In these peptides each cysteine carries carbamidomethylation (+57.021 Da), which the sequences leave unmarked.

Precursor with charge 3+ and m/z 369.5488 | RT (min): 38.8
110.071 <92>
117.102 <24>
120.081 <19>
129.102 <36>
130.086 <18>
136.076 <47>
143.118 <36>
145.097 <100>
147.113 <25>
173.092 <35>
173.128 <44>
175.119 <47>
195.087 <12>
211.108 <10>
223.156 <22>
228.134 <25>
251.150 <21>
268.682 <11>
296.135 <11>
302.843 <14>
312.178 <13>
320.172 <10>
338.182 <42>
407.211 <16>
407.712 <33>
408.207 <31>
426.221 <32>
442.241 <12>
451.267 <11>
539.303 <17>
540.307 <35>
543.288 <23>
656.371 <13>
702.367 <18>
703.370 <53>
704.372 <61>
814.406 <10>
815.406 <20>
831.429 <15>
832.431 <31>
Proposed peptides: {"SLHIITGHTK": 0.99}
Mods: none
Chemical formula: C49H83N15O14
Theoretical neutral mass: 1105.6244 Da
Mass error: +0.2 ppm
Explained intensity: 31%
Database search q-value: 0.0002
Protein: uroporphyrinogen-III C-methyltransferase (cobA, A0A857DLD4)
Specificity: one end was not made by the enzyme
Order not shown by the fragments: S1-L2, G7-T9
Peak assignments: 110.071 Imm-H, 173.128 a_2, 338.182 b_3, 129.102 y_1-H2O, 147.113 y_1, 543.288 y_5, 130.086 y_1-NH3, 302.843 y_8 3+, 656.371 y_6, 442.241 y_4, 451.267 b_4, 296.135 int. TGH, 320.172 b_3-H2O

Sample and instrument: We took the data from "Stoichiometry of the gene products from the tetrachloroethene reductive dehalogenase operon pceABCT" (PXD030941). The sample is from Dehalobacter restrictus. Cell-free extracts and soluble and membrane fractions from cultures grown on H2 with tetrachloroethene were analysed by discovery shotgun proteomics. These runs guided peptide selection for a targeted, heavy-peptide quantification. Cleaved with trypsin. How were the spectra acquired? On Orbitrap Exploris 480, using HCD.